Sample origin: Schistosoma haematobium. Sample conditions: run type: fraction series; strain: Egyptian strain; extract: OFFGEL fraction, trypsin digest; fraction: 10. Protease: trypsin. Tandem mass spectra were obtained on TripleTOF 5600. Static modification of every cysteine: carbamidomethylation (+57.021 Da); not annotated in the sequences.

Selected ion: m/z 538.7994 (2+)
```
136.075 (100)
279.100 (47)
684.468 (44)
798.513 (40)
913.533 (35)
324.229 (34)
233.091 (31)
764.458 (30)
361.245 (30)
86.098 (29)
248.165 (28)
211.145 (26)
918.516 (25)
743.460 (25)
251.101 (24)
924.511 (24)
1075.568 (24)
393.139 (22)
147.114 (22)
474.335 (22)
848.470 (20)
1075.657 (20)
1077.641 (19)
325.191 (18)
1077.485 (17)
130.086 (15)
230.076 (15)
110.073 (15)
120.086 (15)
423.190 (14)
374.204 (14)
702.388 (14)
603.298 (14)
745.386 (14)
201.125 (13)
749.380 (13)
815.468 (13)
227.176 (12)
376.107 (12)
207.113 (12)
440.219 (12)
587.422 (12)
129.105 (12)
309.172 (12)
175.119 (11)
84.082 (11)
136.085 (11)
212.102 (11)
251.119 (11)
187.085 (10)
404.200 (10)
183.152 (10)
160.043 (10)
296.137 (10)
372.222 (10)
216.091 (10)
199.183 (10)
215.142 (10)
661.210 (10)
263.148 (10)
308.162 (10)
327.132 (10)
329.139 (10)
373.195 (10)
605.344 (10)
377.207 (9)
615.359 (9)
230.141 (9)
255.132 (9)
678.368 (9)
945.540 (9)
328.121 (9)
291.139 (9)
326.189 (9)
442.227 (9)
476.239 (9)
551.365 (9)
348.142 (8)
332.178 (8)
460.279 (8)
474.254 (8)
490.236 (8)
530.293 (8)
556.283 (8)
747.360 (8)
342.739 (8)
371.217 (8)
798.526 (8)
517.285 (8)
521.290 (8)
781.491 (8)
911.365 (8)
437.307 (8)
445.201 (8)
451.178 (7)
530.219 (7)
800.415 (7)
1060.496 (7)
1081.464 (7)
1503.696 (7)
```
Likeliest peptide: YDNPLLITK
Conf.: 0.99
Formula: C50H81N11O15 | Theoretical neutral mass: 1075.5914 Da | Explained intensity: 39% | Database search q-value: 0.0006 | Protein: 33 kDa inner dynein arm light chain, axonemal (DNALI1, A0A094ZPG3) | Protein's organism: Schistosoma haematobium | Observed mass: 1075.584 Da | Order not fixed by the main ion series: none
Peak annotations: {"147.11": "y1", "248.17": "y2", "361.25": "y3", "474.34": "y4", "587.42": "y5", "684.47": "y6", "342.74": "y6++", "798.51": "y7", "913.53": "y8", "279.10": "b2", "393.14": "b3", "130.09": "y1-NH3", "781.49": "y7-NH3", "376.11": "b3-NH3", "251.10": "a2", "530.29": "p-NH3++", "324.23": "internal PLL", "325.19": "internal NPL", "327.13": "internal DNP", "440.22": "internal DNPL", "84.08": "immonium K-NH3", "86.10": "immonium L/I", "136.08": "immonium Y"}